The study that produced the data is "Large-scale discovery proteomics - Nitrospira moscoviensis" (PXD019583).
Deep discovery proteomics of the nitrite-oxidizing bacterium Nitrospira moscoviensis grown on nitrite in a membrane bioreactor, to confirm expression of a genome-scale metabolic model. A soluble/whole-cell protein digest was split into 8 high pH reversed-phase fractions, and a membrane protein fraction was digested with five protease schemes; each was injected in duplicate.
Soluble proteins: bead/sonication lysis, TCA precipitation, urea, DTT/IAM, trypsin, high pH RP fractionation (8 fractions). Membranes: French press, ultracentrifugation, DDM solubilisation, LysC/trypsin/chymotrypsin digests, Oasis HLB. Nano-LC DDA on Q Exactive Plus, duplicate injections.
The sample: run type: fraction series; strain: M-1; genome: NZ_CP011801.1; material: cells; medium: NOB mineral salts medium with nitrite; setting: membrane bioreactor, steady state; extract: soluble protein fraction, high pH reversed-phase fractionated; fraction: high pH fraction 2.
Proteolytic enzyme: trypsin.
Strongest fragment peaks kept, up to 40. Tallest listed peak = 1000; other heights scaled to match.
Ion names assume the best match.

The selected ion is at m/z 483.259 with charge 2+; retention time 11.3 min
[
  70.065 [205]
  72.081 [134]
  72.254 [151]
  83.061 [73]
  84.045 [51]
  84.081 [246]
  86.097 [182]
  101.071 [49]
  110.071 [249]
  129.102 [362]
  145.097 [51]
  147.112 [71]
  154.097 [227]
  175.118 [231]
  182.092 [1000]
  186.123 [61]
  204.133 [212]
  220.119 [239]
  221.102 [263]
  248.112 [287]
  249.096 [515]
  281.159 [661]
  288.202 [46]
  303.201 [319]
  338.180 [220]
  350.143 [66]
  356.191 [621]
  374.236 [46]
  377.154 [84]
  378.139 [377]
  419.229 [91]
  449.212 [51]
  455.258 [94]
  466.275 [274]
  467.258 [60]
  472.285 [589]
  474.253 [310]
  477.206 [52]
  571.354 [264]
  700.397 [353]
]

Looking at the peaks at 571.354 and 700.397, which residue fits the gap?
The match is glutamate (E): gap 129.043, residue mass 129.043.

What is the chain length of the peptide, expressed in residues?
The peptide has 8 residues.

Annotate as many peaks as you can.
175.12 y1+ +R
472.29 y4+ +PLS
571.35 y5+ +V
700.40 y6+ +E
419.23 y7++ +H
455.26 y4-NH3+
248.11 b2-H2O+
249.10 b2-NH3+
377.15 b3-H2O+
378.14 b3-NH3+
477.21 b4-NH3+
101.07 a1+
474.25 precursor-H2O++
70.07 immonium P
72.08 immonium V
84.05 immonium E-H2O
86.10 immonium L/I
110.07 immonium H

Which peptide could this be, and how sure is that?
QHEVPLSR [confident]

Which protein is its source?
histidine kinase (cztS, A0A0K2G7R8), residues 99 to 106.

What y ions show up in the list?
y1, y4, y5, y6 and y7.

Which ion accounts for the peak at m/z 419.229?
m/z 419.229: y7++, the last 7 residues (HEVPLSR), charge 2+.

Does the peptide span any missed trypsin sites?
There are none.